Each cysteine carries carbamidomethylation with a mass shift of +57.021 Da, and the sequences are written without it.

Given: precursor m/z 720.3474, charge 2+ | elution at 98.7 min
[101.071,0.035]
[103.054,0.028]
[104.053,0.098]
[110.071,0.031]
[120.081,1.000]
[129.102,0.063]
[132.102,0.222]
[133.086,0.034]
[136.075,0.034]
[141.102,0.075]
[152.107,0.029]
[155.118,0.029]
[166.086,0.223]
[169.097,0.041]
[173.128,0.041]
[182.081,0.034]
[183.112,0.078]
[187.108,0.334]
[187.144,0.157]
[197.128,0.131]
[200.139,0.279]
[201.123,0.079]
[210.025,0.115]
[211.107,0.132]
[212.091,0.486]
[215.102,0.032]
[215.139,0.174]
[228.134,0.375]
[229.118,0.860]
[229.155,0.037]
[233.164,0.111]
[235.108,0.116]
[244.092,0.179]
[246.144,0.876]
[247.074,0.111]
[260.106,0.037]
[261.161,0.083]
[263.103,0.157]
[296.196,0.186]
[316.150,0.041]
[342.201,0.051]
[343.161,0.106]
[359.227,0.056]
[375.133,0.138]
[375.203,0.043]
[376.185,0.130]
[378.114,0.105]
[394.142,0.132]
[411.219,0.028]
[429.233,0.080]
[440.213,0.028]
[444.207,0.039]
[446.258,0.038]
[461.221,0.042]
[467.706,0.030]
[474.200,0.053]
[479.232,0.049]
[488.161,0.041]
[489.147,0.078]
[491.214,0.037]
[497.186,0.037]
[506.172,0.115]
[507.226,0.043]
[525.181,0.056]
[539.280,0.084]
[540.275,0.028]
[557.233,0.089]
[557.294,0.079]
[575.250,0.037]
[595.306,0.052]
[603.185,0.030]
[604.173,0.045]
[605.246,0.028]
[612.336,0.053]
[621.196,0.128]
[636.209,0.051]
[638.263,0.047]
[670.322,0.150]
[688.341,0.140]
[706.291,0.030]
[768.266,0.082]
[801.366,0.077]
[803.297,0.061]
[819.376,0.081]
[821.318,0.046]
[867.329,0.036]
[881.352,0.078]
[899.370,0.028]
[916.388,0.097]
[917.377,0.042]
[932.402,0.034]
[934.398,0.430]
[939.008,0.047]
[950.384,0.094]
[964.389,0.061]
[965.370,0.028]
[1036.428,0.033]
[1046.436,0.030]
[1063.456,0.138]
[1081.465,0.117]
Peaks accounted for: 132.102 is y(1) | 246.144 is y(2) | 359.227 is y(3) | 215.139 is b(2) | 429.233 is b(4) | 557.294 is b(5) | 688.341 is b(6) | 819.376 is b(7) | 934.398 is b(8) | 1081.465 is b(9) | 228.134 is y(2)-H2O | 229.118 is y(2)-NH3 | 342.201 is y(3)-NH3 | 197.128 is b(2)-H2O | 296.196 is b(3)-H2O | 411.219 is b(4)-H2O | 539.280 is b(5)-H2O | 670.322 is b(6)-H2O | 801.366 is b(7)-H2O | 916.388 is b(8)-H2O | 917.377 is b(8)-NH3 | 1063.456 is b(9)-H2O | 187.144 is a(2) | 173.128 is internal-TV-CO | 183.112 is internal-TV-H2O | 187.108 is internal-VD-CO | 201.123 is internal-TV | 215.102 is internal-VD | 233.164 is internal-FI-CO | 235.108 is internal-DF-CO | 244.092 is internal-DQ | 247.074 is internal-MD | 260.106 is internal-QM | 261.161 is internal-FI | 263.103 is internal-DF | 316.150 is internal-TVD | 343.161 is internal-VDQ | 375.133 is internal-DQM | 375.203 is internal-FIN | 376.185 is internal-DFI | 378.114 is internal-MMD | 394.142 is internal-MDF | 444.207 is internal-TVDQ | 474.200 is internal-VDQM | 506.172 is internal-DQMM | 507.226 is internal-MDFI | 525.181 is internal-MMDF | 101.071 is imm. Q | 104.053 is imm. M | 120.081 is imm. F
Top hit: LTVDQMMDFINL (0.99)
Modifications: none
Chemical formula: C63H102N14O20S2
Calculated monoisotopic mass: 1438.6836 Da
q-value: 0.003
Protein match: 1-phosphatidylinositol 4,5-bisphosphate phosphodiesterase beta-1 (PLCB1, Q9NQ66)
Species: Homo sapiens
Neutral mass: 1438.680 Da

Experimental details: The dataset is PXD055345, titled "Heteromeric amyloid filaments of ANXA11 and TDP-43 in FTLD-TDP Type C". Sample source (organism): Homo sapiens. Experimental condition: material: prefrontal cortex, sarkosyl-insoluble filament extract; clinical group: FTLD-TDP type C; extract: sarkosyl-insoluble, chymotrypsin digest; fraction: 2. Cleavage enzyme: chymotrypsin. Mass spectrometer Q Exactive Plus, fragmentation HCD.